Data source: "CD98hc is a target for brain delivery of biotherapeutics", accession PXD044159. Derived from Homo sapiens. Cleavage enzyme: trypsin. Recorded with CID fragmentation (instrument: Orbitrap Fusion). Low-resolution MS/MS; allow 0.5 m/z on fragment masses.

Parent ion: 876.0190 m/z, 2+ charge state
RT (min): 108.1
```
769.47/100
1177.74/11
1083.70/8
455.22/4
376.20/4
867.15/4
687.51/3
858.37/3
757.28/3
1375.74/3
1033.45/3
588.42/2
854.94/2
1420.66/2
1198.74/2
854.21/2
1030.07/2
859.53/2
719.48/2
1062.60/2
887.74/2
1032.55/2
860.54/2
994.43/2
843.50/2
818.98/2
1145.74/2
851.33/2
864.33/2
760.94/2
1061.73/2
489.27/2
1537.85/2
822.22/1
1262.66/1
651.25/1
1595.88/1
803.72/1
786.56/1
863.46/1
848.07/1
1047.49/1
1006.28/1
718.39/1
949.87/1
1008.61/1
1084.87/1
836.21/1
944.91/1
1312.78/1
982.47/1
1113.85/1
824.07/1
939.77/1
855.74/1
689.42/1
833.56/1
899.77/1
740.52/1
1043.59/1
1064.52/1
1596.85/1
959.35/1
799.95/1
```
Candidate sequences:
1) NVPQNDPVTVVVLK[+229.1629], 0.99
Molecular formula: C76[13C]4H136N19[15N]O23; Calculated monoisotopic mass: 1750.0192 Da; Mass error: +2.4 ppm; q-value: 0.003; Protein: Myeloid cell nuclear differentiation antigen (MNDA, P41218); Species: Homo sapiens; Precursor neutral mass: 1750.023 Da
Fragment ions: 376.20 = y1 | 588.42 = y3 | 687.51 = y4 | 1083.70 = y8 | 1198.74 = y9 | 769.47 = y12++ | 1375.74 = b13 | 867.15 = parent-H2O++ | 1084.87 = y8 isotope